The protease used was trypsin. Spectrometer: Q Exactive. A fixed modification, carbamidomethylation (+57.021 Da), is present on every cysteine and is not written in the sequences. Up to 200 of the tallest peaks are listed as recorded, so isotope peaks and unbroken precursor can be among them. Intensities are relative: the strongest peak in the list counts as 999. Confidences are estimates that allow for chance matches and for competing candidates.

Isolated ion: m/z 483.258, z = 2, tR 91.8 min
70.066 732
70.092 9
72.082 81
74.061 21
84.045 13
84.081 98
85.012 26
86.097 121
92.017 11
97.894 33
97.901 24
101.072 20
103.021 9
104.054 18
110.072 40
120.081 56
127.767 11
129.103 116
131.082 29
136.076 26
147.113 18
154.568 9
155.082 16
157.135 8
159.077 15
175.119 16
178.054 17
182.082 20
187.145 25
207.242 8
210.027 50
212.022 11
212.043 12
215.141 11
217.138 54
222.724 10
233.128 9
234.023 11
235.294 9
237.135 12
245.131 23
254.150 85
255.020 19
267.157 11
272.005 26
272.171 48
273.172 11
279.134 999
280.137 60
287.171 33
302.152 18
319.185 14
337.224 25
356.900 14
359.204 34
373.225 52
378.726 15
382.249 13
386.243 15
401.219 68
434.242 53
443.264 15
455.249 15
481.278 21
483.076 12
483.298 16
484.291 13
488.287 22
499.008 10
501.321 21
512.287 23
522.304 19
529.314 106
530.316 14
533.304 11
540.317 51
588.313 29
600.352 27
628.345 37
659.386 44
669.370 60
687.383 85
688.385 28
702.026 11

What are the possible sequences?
{"SAKFPGVPY": "98%"}

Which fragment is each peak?
  279.13 y2
  70.07 immonium P
  84.08 immonium K-NH3
  687.38 b7
  254.15 internal PGV
  72.08 immonium V
  401.22 internal FPGV
  280.14 y2 isotope
  669.37 b7-H2O
  120.08 immonium F
  434.24 b4
  373.23 internal KFP
  659.39 a7
  287.17 b3
  131.08 a2
  588.31 b6
  688.39 b7 isotope
  136.08 immonium Y
  245.13 internal FP
  182.08 y1
  302.15 internal FPG
  155.08 internal PG
  159.08 b2

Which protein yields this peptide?
Phospholipase D alpha 1 (PLDALPHA1, Q38882), residues 163 to 171 (shared; other genes: 4).

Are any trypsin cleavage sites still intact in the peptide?
Missed sites: 1, after K3.

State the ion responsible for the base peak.
Peak m/z 279.134 -> y2: the last 2 residues (PY), charge 1+.